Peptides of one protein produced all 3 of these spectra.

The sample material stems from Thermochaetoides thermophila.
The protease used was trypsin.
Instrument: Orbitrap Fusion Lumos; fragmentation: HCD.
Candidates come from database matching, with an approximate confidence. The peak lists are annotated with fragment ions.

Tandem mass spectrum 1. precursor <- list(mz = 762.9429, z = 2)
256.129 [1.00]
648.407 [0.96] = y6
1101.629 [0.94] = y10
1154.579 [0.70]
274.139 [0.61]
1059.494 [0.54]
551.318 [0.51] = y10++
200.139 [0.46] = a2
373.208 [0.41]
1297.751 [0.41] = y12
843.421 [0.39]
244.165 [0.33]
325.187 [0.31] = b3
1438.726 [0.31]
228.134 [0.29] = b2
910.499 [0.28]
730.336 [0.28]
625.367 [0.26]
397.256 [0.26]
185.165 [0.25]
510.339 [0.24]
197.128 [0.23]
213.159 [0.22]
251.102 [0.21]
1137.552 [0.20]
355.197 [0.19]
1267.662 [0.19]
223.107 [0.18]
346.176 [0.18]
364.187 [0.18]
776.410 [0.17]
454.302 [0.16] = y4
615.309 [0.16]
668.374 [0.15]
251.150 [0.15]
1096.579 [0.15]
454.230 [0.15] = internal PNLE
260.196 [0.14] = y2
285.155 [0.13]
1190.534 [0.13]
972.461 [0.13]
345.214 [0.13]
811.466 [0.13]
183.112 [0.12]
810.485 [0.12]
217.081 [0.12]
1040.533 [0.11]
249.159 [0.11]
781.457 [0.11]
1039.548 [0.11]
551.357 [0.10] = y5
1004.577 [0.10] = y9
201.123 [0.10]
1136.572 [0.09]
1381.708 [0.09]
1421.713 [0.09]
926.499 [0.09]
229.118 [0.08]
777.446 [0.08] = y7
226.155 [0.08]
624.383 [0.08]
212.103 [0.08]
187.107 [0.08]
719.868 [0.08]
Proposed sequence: NLPVPNLEPPPPLK, 0.99

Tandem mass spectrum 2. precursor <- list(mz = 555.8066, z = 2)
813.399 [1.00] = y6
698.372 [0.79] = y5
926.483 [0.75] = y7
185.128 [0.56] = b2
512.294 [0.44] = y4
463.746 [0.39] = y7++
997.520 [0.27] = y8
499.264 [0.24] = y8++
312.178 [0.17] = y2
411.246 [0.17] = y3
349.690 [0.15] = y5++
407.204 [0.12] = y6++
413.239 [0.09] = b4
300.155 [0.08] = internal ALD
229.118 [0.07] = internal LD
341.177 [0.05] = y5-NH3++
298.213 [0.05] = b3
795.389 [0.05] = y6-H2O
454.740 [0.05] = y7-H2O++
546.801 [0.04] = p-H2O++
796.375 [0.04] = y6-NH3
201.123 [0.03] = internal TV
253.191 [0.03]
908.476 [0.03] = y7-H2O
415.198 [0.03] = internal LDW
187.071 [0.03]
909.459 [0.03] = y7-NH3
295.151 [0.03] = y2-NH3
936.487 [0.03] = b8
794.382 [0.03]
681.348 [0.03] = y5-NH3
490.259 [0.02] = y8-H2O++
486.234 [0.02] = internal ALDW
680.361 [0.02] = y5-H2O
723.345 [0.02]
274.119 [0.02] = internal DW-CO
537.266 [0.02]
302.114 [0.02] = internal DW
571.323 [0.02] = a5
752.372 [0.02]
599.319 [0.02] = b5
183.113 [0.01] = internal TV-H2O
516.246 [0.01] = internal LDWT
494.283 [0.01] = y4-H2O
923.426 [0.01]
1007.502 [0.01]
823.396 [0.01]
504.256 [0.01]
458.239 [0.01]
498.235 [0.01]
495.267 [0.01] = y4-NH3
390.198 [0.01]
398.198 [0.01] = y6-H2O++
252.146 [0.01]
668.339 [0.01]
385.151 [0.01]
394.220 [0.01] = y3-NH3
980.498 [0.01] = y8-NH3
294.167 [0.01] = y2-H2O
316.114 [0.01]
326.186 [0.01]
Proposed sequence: LALDWTVHR, 0.99

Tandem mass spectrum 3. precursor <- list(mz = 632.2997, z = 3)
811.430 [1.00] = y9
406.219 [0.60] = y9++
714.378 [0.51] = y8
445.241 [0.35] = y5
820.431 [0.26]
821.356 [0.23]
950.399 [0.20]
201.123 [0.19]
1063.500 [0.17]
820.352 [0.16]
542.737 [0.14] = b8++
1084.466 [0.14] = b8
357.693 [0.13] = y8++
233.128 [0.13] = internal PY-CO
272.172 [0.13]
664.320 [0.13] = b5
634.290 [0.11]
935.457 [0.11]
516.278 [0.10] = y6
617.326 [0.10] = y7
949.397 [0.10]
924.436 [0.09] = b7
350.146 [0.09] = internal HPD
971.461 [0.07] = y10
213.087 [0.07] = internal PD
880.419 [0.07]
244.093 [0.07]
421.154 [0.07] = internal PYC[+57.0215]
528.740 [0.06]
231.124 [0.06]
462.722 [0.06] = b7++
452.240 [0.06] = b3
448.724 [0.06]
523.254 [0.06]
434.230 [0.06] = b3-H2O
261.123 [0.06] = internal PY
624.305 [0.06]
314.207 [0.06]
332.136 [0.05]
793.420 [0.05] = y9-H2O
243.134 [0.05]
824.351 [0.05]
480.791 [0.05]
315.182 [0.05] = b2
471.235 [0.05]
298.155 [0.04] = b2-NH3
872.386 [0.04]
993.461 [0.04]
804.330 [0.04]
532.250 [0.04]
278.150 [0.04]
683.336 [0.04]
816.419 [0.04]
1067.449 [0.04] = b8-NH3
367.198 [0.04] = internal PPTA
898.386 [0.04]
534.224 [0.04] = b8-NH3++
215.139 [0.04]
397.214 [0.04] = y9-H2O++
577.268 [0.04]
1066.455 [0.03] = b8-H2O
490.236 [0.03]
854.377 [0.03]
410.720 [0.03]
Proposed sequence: WKHPDPYC[+57.0215]PPTAPGGSK, 0.99

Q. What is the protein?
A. NADH dehydrogenase [ubiquinone] 1 beta subcomplex subunit 9 (CTHT_0048190, G0SAY0, Chaetomium thermophilum).

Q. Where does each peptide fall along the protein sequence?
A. LALDWTVHR (17-25), WKHPDPYCPPTAPGGSK (65-81), NLPVPNLEPPPPLK (85-98).

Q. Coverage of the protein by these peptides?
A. They account for 40 of the protein's 99 residues (40%).